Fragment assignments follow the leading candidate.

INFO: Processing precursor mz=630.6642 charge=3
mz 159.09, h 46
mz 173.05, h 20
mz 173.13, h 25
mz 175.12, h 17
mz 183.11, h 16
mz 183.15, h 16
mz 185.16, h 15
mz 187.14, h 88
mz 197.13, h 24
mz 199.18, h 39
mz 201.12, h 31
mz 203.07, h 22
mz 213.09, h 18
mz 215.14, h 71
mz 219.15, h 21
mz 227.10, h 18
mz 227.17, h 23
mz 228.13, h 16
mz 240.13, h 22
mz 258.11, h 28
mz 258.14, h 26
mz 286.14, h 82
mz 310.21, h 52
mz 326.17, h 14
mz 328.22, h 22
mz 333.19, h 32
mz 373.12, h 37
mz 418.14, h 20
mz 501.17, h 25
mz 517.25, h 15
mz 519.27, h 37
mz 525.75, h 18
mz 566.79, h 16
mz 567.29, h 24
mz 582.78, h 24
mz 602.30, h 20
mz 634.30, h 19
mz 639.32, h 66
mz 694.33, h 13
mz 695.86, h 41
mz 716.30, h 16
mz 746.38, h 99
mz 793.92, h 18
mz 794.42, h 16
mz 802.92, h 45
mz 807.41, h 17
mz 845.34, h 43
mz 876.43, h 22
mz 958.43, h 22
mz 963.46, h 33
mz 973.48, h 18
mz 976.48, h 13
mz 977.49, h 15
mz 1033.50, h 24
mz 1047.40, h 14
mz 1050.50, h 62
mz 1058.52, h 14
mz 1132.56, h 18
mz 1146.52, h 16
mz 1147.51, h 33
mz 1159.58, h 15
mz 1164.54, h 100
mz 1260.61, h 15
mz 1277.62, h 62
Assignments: none
Hits: no peptide assigned
Observed mass: 1888.971 Da

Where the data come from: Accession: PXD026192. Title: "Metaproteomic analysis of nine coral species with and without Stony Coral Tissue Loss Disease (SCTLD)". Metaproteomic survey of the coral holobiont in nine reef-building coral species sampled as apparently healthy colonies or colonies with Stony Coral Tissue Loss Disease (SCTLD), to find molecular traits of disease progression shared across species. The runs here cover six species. Protein cleavage by trypsin. Instrument | Orbitrap Fusion Lumos.